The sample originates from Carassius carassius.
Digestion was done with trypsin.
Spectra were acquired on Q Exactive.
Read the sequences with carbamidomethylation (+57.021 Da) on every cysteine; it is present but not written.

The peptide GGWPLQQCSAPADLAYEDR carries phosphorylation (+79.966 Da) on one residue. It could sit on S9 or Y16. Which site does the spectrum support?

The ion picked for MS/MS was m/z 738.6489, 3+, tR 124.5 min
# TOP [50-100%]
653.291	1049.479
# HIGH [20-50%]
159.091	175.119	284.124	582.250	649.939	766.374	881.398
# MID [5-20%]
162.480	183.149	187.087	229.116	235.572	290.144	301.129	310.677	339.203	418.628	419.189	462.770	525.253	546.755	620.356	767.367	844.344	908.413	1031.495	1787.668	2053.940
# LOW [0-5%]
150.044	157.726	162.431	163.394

A modification at S9 accounts for y4 at 582.250, y5 at 653.291 and y9 at 1049.479, whereas one at Y16 does not. The peptide is GGWPLQQCS(+79.97)APADLAYEDR, with the modification on S9.

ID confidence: 0.99
Fragment ions: y1 175.12; y2 290.14; y3 419.19; y4 582.25; y5 653.29; y6 766.37; y7 881.40; y9 1049.48; y9²⁺ 525.25; b3 301.13; y16-H3PO4²⁺ 908.41; int. PAD 284.12; int. PLQ 339.20; Imm-W 159.09